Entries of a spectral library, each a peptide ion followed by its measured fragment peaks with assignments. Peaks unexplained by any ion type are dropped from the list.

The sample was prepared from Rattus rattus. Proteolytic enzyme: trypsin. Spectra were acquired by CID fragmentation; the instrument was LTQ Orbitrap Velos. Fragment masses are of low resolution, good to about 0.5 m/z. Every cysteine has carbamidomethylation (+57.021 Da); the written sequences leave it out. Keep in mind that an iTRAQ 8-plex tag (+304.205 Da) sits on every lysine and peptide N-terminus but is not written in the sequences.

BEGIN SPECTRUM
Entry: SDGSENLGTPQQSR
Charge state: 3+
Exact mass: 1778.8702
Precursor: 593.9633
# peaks
373.29 : 387 [y3-17]
390.31 : 213 [y3]
504.30 : 1000 [b7(2+)]
507.26 : 261 [b2]
518.30 : 337 [y4]
615.36 : 629 [y5]
773.47 : 451 [y7]
780.48 : 342 [b5]
894.51 : 694 [b6]
END SPECTRUM
Confidence: near certain

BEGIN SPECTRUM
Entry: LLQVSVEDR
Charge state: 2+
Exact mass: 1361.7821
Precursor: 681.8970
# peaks
290.22 : 278 [y2]
390.36 : 127 [a1]
418.36 : 877 [b1]
531.37 : 292 [b2]
605.39 : 269 [y5]
659.48 : 112 [b3]
704.45 : 296 [y6]
758.64 : 198 [b4]
815.52 : 145 [y7-17]
832.51 : 471 [y7]
833.49 : 172 [y7+i]
944.81 : 119 [b6]
945.60 : 1000 [y8]
946.60 : 439 [y8+i]
1073.72 : 249 [b7]
1188.68 : 237 [b8]
1189.70 : 128 [b8+i]
END SPECTRUM
Confidence: near certain

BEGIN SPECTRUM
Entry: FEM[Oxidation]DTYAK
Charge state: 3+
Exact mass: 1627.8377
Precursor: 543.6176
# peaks
451.39 : 1000 [y1]
463.99 : 214 [b5-18(2+)]
472.85 : 574 [b5(2+)]
504.37 : 71 [y2-18]
522.36 : 267 [y2]
554.43 : 316 [b6(2+)]
581.37 : 133 [b2]
685.51 : 274 [y3]
686.53 : 74 [y3+i]
926.51 : 254 [b5-18]
927.51 : 107 [b5-18+i]
944.50 : 224 [b5]
1107.51 : 102 [b6]
END SPECTRUM
Confidence: near certain

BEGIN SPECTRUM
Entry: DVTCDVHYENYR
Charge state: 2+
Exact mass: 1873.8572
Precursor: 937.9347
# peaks
420.27 : 801 [b1]
452.31 : 155 [y3]
519.24 : 228 [b2]
581.40 : 109 [y4]
602.41 : 85 [b3-18]
744.39 : 358 [y5]
745.41 : 126 [y5+i]
769.53 : 107 [b10(2+)]
881.50 : 540 [y6]
882.53 : 247 [y6+i]
895.51 : 973 [b5]
896.53 : 379 [b5+i]
980.51 : 1000 [y7]
981.56 : 389 [y7+i]
994.59 : 279 [b6]
995.56 : 129 [b6+i]
1095.65 : 177 [y8]
1096.65 : 91 [y8+i]
1131.64 : 167 [b7]
1255.49 : 247 [y9]
1266.64 : 80 [a8]
1294.62 : 94 [b8]
1356.50 : 313 [y10]
1357.62 : 222 [y10+i]
1423.60 : 113 [b9]
1424.61 : 120 [b9+i]
1455.65 : 573 [y11]
1456.64 : 389 [y11+i]
1700.73 : 90 [b11]
END SPECTRUM
Confidence: near certain

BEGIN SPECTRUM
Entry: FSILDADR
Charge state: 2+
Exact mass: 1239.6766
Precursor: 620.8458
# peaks
175.08 : 92 [y1]
361.24 : 783 [y3]
424.36 : 135 [a1]
452.31 : 476 [b1]
476.28 : 74 [y4]
521.33 : 113 [b2-18]
539.22 : 180 [b2]
589.27 : 216 [y5]
634.40 : 111 [b3-18]
652.43 : 138 [b3]
702.50 : 178 [y6]
765.59 : 159 [b4]
789.47 : 942 [y7]
790.52 : 80 [y7+i]
880.57 : 1000 [b5]
951.67 : 61 [b6]
1066.60 : 474 [b7]
END SPECTRUM
Confidence: near certain